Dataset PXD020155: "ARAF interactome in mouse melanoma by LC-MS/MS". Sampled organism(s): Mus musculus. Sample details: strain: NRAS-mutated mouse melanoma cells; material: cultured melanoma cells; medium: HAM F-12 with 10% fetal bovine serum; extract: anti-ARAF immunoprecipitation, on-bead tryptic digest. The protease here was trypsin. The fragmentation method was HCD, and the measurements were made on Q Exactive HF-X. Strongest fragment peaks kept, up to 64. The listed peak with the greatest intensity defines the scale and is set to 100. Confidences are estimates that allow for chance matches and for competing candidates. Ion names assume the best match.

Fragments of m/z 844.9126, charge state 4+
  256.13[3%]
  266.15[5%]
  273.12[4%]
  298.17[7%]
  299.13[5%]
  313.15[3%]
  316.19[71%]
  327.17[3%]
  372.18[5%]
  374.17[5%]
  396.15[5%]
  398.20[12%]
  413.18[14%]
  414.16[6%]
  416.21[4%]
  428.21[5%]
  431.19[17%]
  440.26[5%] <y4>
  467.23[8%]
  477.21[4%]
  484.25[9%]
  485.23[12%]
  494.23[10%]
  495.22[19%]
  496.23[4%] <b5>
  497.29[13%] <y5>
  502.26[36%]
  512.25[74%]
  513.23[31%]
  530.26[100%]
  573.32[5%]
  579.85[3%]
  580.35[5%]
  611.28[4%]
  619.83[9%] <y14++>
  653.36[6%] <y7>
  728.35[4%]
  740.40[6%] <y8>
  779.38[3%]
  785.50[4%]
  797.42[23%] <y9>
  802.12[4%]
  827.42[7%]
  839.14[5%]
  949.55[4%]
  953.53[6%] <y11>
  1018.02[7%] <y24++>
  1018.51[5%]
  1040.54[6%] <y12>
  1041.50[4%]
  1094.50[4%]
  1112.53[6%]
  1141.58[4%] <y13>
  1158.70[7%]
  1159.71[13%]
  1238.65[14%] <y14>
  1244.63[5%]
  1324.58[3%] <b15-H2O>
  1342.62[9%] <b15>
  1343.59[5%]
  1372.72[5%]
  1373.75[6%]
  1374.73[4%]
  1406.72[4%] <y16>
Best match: ETPPAPTSGTTSGSAPASGATSGPAPTSGVGSGVGPAPR
ID confidence: 90%
PTMs: none | Mass error: +1.0 ppm | Explained intensity: 17% | Bond coverage: 12 of 38 | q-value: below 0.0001 | Protein: A-kinase anchoring protein 17A (Akap17a, A0AAA9WW07) | Residues whose order the peaks leave open: E1-A5, P6-A15, P16-G23, P24-A25, G29-V30, G33-V34, P36-R39